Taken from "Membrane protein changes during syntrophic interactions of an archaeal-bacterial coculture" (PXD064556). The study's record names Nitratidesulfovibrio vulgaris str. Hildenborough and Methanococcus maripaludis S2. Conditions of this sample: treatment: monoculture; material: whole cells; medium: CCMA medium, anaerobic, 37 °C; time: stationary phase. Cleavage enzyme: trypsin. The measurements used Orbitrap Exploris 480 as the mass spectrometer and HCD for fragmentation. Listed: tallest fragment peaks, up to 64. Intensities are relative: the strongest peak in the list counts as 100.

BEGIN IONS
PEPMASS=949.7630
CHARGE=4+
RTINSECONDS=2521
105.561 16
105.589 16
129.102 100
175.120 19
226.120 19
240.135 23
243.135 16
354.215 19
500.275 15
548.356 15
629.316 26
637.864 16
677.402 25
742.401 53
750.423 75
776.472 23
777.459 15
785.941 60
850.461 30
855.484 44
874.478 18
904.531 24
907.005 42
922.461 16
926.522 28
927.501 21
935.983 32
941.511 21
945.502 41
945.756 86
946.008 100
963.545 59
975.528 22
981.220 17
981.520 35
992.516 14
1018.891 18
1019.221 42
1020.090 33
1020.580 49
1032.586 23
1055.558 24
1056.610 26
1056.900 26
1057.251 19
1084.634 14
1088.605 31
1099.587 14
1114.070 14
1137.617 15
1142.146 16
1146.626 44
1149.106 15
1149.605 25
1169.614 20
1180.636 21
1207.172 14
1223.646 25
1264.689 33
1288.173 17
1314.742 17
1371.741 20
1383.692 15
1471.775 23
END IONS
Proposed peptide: KEELEILAENVDMDKIILEAPQKNQQVEFILR (99%)
Formula: C168H279N43O54S | Share of listed intensity explained: 66% | Backbone bonds with an ion: 23 of 31 | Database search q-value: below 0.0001 | Protein: Phosphosulfolactate synthase (comA, Q6M0J7) | Position in protein: 171-202 | Organism: Methanococcus maripaludis | Measured neutral mass: 3795.023 Da
Ion assignments: 946.008 [precursor-NH3++++ 2nd isotope], 945.756 [precursor-NH3++++ isotope], 750.423 [y12++], 785.941 [y13++], 963.545 [y16++], 742.401 [b6+], 855.484 [b7+], 1146.626 [y9+], 907.005 [y15++], 1019.221 [y26+++ isotope], 945.502 [precursor-NH3++++], 1020.090 [y17++], 1264.689 [y21++], 935.983 [b16++], 850.461 [y14++], 926.522 [b8+], 629.316 [b5+], 677.402 [y5+], 1149.605 [b20++ isotope], 904.531 [y7+], 1055.558 [b9+], 240.135 [b2-H2O+], 776.472 [y6+], 1032.586 [y8+], 1169.614 [b10+], 175.120 [y1+], 354.215 [PQK internal], 226.120 [PQ internal], 1018.891 [y26+++], 243.135 [EL internal], 637.864 [y10++], 1149.106 [b20++], 500.275 [b4+], 548.356 [y4+], 1383.692 [b12+], 992.516 [b17++], 1207.172 [y20++], 1099.587 [y28+++]